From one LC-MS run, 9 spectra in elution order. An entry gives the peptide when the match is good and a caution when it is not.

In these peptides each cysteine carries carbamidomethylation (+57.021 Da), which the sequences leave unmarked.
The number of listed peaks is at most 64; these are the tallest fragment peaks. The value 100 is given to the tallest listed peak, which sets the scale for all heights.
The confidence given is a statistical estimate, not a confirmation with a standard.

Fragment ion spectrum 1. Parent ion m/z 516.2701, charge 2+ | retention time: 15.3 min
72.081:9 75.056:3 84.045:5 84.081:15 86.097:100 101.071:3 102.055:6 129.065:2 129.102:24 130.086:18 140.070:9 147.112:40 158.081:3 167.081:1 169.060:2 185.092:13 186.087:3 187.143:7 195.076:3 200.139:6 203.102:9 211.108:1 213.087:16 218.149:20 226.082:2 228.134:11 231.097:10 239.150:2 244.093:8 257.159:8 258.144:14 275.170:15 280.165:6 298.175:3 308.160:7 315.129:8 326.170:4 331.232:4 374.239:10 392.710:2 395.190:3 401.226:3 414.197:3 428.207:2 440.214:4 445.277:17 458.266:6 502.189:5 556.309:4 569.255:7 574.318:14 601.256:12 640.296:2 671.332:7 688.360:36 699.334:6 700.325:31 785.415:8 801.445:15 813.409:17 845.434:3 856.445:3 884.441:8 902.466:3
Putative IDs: {"ETINEAVQK": "99%"}
Organism: Nezara viridula
Fragment annotation:
72.081: imm(V)
84.045: imm(E-H2O)
84.081: imm(K-NH3)
86.097: imm(L/I)
101.071: imm(Q)
102.055: a1
129.102: y1-H2O
130.086: y1-NH3
147.112: y1
200.139: int IN-CO
203.102: a2
213.087: b2-H2O
226.082: int NE-H2O
228.134: int IN
231.097: b2
244.093: int NE
257.159: y2-H2O
258.144: y2-NH3
275.170: y2
315.129: int NEA
326.170: b3-H2O
374.239: y3
392.710: y7-NH3^2+
401.226: y7^2+
414.197: int NEAV
440.214: b4-H2O
445.277: y4
556.309: y5-H2O
569.255: b5-H2O
574.318: y5
640.296: b6-H2O
671.332: y6-NH3
688.360: y6
801.445: y7
Probably mixed in: DRDDVVIAK [z=2] - y2 218.149, y3 331.232, b4 502.189, b5 601.256, b6 700.325, b7 813.409, b8 884.441

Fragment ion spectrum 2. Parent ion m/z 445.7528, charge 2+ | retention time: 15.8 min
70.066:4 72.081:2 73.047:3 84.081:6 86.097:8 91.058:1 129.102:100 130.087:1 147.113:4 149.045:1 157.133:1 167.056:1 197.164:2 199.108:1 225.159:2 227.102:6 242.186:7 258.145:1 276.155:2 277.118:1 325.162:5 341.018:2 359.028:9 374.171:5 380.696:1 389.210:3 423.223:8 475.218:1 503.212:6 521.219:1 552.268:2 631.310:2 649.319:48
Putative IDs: {"LKPEFEK": "98%"}
Organism: Nezara viridula
Fragment annotation:
70.066: imm(P)
84.081: imm(K-NH3)
86.097: imm(L/I)
129.102: y1-H2O
130.087: y1-NH3
147.113: y1
225.159: b2-NH3
242.186: b2
258.145: y2-H2O
276.155: y2
325.162: y5^2+
374.171: int PEF
380.696: y6-NH3^2+
389.210: y6^2+
423.223: y3
503.212: int PEFE
552.268: y4
631.310: y5-H2O
649.319: y5

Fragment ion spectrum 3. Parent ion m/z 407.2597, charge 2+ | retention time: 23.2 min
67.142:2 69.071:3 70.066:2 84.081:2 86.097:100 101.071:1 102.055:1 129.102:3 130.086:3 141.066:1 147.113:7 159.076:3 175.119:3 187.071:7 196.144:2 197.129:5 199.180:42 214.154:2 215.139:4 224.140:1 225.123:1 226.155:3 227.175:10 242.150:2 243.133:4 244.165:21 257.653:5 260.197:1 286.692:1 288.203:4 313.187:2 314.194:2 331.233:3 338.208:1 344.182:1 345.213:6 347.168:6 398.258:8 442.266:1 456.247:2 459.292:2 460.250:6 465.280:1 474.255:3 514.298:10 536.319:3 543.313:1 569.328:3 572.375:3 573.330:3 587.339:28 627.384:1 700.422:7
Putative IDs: {"IILETPK": "95%"}
Organism: Nezara viridula
Fragment annotation:
70.066: imm(P)
84.081: imm(K-NH3)
86.097: imm(L/I)
102.055: imm(E)
129.102: y1-H2O
130.086: y1-NH3
147.113: y1
199.180: a2
215.139: int LE-CO
225.123: int LE-H2O
226.155: y2-H2O
227.175: b2
243.133: int LE
244.165: y2
344.182: int LET
345.213: y3
456.247: y4-H2O
474.255: y4
569.328: y5-H2O
587.339: y5
700.422: y6

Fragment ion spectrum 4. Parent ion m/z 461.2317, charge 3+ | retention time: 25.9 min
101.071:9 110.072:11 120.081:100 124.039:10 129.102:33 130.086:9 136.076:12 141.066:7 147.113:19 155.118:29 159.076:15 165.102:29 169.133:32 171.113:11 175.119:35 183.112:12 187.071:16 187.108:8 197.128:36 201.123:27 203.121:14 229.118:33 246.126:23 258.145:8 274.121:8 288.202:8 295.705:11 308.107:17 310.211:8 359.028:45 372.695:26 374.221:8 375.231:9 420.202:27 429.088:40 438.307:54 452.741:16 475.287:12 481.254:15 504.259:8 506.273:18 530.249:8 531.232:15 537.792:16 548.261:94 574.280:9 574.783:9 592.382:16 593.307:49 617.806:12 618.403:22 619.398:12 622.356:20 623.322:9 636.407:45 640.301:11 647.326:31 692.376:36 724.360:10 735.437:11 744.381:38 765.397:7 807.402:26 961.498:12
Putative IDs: {"FCLGSLDKGEQK": "85%"}
Organism: Nezara viridula
Fragment annotation:
101.071: imm(Q)
120.081: imm(F)
129.102: y1-H2O
130.086: y1-NH3
147.113: y1
258.145: y2-NH3
308.107: b2
452.741: y8^2+
481.254: y9^2+
537.792: y10^2+
617.806: y11^2+
961.498: y9
Probably mixed in: KPVIPTPVQMNR [z=3] - y1 175.119, y3 420.202, b4 438.307, y4 548.261, b6 636.407, y5 647.326, y6 744.381

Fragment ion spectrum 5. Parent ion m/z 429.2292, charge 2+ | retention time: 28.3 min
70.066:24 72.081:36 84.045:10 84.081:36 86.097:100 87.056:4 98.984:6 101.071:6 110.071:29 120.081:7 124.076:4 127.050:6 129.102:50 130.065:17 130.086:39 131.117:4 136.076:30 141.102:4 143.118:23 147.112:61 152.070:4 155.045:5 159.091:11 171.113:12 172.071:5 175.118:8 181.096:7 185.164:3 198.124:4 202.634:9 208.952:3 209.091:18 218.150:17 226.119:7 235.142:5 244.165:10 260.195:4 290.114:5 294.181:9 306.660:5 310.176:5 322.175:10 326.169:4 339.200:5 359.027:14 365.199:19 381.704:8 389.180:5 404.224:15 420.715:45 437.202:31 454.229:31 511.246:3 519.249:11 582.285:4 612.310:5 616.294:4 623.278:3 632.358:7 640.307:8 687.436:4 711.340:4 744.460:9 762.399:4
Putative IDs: unassigned

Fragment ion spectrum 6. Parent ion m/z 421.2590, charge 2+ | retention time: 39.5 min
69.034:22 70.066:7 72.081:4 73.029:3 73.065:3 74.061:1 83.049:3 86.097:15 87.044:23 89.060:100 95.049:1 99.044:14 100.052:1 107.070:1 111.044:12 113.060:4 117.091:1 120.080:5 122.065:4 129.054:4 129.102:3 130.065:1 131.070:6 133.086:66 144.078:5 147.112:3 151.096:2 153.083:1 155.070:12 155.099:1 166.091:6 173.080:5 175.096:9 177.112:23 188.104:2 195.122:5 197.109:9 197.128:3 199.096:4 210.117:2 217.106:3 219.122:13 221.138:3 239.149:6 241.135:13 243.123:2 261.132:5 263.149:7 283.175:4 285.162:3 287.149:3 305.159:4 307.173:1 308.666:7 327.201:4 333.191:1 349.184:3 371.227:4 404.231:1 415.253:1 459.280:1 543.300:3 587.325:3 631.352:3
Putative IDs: no reliable match

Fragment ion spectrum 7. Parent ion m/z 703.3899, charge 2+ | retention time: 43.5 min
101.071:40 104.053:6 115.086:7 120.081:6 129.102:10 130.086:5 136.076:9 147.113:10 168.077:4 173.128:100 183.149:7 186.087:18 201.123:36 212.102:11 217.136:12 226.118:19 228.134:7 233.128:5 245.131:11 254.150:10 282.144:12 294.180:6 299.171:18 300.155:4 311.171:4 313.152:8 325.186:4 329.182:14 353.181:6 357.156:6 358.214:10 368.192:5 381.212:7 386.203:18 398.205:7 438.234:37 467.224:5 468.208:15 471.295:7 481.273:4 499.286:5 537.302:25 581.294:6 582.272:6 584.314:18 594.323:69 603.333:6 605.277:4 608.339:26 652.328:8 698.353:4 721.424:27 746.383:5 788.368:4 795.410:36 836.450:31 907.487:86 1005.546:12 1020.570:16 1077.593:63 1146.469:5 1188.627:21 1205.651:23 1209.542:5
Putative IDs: not identified

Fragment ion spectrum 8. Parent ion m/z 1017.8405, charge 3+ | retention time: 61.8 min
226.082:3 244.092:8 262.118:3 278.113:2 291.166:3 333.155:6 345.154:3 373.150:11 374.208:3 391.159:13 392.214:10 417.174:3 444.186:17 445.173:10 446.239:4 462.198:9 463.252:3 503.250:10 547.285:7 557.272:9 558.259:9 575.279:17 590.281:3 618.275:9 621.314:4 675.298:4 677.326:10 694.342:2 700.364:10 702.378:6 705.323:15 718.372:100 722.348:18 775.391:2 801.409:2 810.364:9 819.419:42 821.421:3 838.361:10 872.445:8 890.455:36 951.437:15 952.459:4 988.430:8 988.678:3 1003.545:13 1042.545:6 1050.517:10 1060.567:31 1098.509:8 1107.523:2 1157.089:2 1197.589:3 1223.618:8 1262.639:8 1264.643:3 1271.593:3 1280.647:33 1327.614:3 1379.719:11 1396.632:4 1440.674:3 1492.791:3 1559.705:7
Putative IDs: no peptide assigned

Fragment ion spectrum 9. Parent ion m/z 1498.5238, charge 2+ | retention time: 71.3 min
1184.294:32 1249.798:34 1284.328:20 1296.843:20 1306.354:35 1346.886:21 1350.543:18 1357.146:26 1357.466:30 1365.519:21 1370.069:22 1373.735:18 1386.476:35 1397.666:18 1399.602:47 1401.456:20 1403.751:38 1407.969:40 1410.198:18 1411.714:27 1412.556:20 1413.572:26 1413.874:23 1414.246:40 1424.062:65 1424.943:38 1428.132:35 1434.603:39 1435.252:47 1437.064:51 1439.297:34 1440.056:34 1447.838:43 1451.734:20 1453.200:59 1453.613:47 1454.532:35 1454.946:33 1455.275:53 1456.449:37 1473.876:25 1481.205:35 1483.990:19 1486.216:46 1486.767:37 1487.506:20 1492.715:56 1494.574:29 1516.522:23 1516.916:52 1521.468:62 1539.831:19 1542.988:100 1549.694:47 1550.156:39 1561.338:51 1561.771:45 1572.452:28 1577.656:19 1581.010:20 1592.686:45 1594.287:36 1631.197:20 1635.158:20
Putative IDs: unknown

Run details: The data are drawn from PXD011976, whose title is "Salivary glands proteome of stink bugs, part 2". The sample was obtained from Nezara viridula. Salivary glands from four mature females dissected, crushed and sonicated in extraction buffer; reduced, alkylated, cleaned up with a 2D Clean-Up Kit, digested in solution with trypsin; LC-MS/MS on Q Exactive Plus, positive ion mode. Experimental condition: material: salivary glands; sex and stage: mature female; extract: soluble protein extract, trypsin digest. Protease for the digest: trypsin. Mass spectrometer: Q Exactive Plus.